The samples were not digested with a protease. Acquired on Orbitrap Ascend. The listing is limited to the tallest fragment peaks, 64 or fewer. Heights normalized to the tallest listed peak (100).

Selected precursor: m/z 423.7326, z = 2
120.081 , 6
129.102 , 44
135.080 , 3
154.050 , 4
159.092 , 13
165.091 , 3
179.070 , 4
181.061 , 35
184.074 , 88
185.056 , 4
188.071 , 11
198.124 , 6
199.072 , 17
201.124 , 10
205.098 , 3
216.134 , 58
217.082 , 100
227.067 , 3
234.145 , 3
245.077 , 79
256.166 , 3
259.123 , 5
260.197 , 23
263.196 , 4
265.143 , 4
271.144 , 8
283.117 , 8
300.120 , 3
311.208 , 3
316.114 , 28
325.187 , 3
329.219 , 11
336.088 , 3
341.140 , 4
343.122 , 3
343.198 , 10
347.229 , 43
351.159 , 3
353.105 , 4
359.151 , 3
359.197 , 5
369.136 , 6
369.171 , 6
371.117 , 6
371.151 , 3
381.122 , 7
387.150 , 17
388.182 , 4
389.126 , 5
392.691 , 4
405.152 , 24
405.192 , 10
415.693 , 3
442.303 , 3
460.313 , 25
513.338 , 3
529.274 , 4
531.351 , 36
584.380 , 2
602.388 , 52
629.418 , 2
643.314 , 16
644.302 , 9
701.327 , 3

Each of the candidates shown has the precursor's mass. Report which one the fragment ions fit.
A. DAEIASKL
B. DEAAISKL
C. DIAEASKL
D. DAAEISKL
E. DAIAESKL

B, DEAAISKL.

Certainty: 99%
Explained peaks: a2 217.082; b2 245.077; internal-SK 216.134; y6 602.388; y3 347.229; y5 531.351; b3 316.114; y4 460.313; y2 260.197; b4 387.150; y3-H2O 329.219; internal-IS 201.124; internal-AAIS 343.198; internal-SK-H2O 198.124; internal-AAI 256.166; b2-H2O 227.067; y4-H2O 442.303; y5-H2O 513.338; y6-H2O 584.380